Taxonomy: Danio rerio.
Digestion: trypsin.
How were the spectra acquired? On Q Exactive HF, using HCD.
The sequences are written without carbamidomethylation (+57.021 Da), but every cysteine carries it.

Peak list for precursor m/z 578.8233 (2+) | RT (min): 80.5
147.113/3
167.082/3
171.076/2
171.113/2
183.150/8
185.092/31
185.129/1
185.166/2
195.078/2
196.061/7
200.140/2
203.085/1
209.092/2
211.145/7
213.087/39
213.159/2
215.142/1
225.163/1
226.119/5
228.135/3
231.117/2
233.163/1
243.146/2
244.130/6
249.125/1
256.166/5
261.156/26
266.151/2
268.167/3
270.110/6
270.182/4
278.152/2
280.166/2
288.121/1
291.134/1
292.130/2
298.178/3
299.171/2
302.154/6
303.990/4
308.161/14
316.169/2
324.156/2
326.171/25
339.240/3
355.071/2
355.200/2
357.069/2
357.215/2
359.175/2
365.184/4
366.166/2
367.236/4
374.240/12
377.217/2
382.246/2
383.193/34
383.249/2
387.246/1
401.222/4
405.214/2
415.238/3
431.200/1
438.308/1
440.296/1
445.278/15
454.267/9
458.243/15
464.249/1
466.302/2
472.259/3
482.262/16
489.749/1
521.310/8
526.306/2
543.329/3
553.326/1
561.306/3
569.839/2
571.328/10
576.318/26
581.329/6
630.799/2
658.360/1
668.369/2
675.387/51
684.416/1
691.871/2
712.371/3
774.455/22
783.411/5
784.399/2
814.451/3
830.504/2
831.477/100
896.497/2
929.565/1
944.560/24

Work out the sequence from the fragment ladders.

The precursor m/z of 578.8233 at charge 2+ translates to a neutral mass of 1155.632 Da.

y series, read from the C-terminus, beginning at water plus a proton (19.018):
y1 147.113: +128.095 = K
y2 261.156: +114.043 = N
y3 374.240: +113.084 = L/I
y4 445.278: +71.038 = A
y5 576.318: +131.040 = M
y6 675.387: +99.069 = V
y7 774.455: +99.068 = V
y8 831.477: +57.022 = G
y9 944.560: +113.083 = L/I
Difference between MH+ and the last y ion: 212.08 = a gap that fits D + P (order open)

The b series goes from the N-terminus, and its starting value is a proton (1.007):
b2 213.087: +212.080 = a gap that fits D + P (order open)
b3 326.171: +113.084 = L/I
b4 383.193: +57.022 = G
b5 482.262: +99.069 = V
b6 581.329: +99.067 = V
b7 712.371: +131.042 = M
b8 783.411: +71.040 = A
b9 896.497: +113.086 = L/I
Remainder from the last b ion to MH+ minus water: 242.13 = a gap that fits E + L/I, or K + N (order open)

From these steps alone: <gap 212.080>LGVVMALNK. L = Leu or Ile.

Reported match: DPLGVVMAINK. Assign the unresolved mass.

DP weighs 212.080, for the gap of 212.080.
Peptide mass: 1155.632 Da (calculated).

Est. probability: 99%
Annotated peaks: 147.113: y1 | 171.113: internal LG | 183.150: internal PL-CO | 185.092: a2 | 185.129: internal AI | 195.078: b2-H2O | 200.140: internal IN-CO | 203.085: internal MA | 211.145: internal PL | 213.087: b2 | 228.135: internal IN | 231.117: internal VM | 243.146: y2-H2O | 244.130: y2-NH3 | 256.166: internal GVV | 261.156: y2 | 268.167: internal PLG | 270.182: internal LGV | 298.178: a3 | 299.171: internal AIN | 302.154: internal VMA | 308.161: b3-H2O | 316.169: internal MAI | 326.171: b3 | 355.200: a4 | 357.215: y3-NH3 | 365.184: b4-H2O | 367.236: internal PLGV | 374.240: y3 | 383.193: b4 | 401.222: internal VVMA | 415.238: internal VMAI | 445.278: y4 | 454.267: a5 | 464.249: b5-H2O | 466.302: internal PLGVV | 482.262: b5 | 521.310: y10++ | 576.318: y5 | 581.329: b6 | 658.360: y6-NH3 | 675.387: y6 | 712.371: b7 | 774.455: y7 | 783.411: b8 | 814.451: y8-NH3 | 831.477: y8 | 896.497: b9 | 944.560: y9